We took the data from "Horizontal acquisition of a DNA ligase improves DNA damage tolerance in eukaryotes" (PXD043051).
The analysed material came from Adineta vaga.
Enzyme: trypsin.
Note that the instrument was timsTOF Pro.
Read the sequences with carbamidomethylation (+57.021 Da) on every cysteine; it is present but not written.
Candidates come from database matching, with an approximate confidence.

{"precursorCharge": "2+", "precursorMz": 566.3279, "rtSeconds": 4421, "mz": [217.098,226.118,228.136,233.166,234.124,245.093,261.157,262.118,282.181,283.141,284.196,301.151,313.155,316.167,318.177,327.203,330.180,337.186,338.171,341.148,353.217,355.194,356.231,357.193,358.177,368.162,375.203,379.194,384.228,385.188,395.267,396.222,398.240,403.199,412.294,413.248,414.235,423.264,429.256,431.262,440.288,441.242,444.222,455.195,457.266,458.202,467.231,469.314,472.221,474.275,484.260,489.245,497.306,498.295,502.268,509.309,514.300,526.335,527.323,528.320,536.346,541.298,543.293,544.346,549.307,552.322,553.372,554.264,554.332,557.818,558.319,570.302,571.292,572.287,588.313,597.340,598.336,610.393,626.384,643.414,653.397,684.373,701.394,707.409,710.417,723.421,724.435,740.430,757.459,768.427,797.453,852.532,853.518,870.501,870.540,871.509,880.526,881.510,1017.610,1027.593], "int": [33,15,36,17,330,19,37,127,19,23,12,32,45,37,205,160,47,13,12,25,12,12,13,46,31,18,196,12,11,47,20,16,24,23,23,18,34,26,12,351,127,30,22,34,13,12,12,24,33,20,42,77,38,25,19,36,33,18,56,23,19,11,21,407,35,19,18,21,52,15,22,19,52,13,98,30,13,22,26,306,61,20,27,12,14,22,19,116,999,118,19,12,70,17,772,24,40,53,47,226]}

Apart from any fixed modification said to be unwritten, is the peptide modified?
Negative.

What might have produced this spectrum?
{"NFINVLLGNK": "99%"}

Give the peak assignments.
IN internal = 228.136 | a2 = 234.124 | b2-NH3 = 245.093 | y2 = 261.157 | b2 = 262.118 | LLG internal = 284.196 | y3-NH3 = 301.151 | y3 = 318.177 | INV internal = 327.203 | b3-H2O = 357.193 | b3-NH3 = 358.177 | b3 = 375.203 | LLGN internal = 398.240 | y4-H2O = 413.248 | y4-NH3 = 414.235 | y4 = 431.262 | INVL internal = 440.288 | b4-NH3 = 472.221 | b4 = 489.245 | y9++ = 509.309 | y5-NH3 = 527.323 | y5 = 544.346 | precursor-NH3++ = 557.818 | b5-H2O = 570.302 | b5-NH3 = 571.292 | b5 = 588.313 | y6-NH3 = 626.384 | y6 = 643.414 | b6-NH3 = 684.373 | b6 = 701.394 | y7-NH3 = 740.430 | y7 = 757.459 | b7-NH3 = 797.453 | y8-NH3 = 853.518 | y8 = 870.540 | b8 = 871.509 | y9 = 1017.610